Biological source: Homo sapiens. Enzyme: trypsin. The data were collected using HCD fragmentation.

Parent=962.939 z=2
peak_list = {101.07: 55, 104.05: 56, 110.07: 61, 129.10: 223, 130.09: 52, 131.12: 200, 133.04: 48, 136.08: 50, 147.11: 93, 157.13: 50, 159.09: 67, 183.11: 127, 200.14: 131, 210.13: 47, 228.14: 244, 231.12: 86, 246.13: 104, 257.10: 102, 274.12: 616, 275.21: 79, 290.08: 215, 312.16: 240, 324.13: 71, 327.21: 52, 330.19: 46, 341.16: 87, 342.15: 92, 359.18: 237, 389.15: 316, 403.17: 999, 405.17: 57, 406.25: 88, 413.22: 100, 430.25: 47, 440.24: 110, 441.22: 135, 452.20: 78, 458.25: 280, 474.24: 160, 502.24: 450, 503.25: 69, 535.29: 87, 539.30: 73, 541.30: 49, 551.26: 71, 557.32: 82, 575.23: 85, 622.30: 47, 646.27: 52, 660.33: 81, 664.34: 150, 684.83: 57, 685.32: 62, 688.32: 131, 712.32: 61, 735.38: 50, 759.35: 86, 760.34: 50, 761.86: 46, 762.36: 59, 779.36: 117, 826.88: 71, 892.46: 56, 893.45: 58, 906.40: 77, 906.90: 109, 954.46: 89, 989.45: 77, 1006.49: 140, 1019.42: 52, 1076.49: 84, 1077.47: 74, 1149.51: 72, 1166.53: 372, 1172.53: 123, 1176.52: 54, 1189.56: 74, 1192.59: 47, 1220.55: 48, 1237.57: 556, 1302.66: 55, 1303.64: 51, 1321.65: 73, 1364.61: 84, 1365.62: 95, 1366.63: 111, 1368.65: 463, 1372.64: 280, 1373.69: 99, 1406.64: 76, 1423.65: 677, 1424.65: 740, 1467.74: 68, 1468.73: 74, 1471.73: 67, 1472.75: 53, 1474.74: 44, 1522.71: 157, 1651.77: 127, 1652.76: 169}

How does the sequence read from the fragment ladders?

Neutral precursor mass: 1923.863 Da, from m/z 962.939 at charge 2+.

In the y series, reading runs from the C-terminus and begins at water plus a proton (19.018):
y1 147.11: +128.09 = K
y2 275.21: +128.10 = K
y3 406.25: +131.04 = M
y4 535.29: +129.04 = E
y5 664.34: +129.05 = E
y6 779.36: +115.02 = D
y7 892.46: +113.10 = L/I
y8 1006.49: +114.03 = N
y9 1166.53: +160.04 = C(+57.02)
y10 1237.57: +71.04 = A
y11 1423.65: +186.08 = W
y12 1522.71: +99.06 = V
y13 1651.77: +129.06 = E
Delta (MH+ - last y): 273.10 = a gap that may be C(+57.02) + L/I, or S + W (this step gives no order)

With a proton (1.007) as the starting point, the b ladder from the N-terminus reads:
b2 274.12: +273.11 = a gap that may be C(+57.02) + L/I, or S + W (this step gives no order)
b3 403.17: +129.05 = E
b4 502.24: +99.07 = V
b5 688.32: +186.08 = W
b6 759.35: +71.03 = A

Together the steps give {273.11}EVWAC[+57.0215]NLDEEMKK, with each open stretch written as its mass. Each L may be isoleucine.

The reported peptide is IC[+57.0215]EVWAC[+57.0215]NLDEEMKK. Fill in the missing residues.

273.11 Da is IC[+57.0215], whose residues add up to 273.115.
The peptide's calculated mass is 1923.853 Da.

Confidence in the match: very strong
Matched peaks: 147.11 [y1], 275.21 [y2], 406.25 [y3], 535.29 [y4], 664.34 [y5], 779.36 [y6], 892.46 [y7], 1006.49 [y8], 1166.53 [y9], 1237.57 [y10], 1423.65 [y11], 712.32 [y11++], 1522.71 [y12], 761.86 [y12++], 1651.77 [y13], 906.40 [y14++], 274.12 [b2], 403.17 [b3], 502.24 [b4], 688.32 [b5], 759.35 [b6], 129.10 [y1-H2O], 130.09 [y1-NH3], 1149.51 [y9-NH3], 1220.55 [y10-NH3], 1406.64 [y11-NH3], 246.13 [a2], 474.24 [a4], 660.33 [a5], 200.14 [internal-NL-CO], 228.14 [internal-NL], 290.08 [internal-C[+57.0215]E], 389.15 [internal-C[+57.0215]EV], 575.23 [internal-C[+57.0215]EVW], 104.05 [imm(M)], 133.04 [imm(C(cam))], 159.09 [imm(W)], 762.36 [y12++ isotope], 906.90 [y14++ isotope], 1424.65 [y11 isotope], 1652.76 [y13 isotope]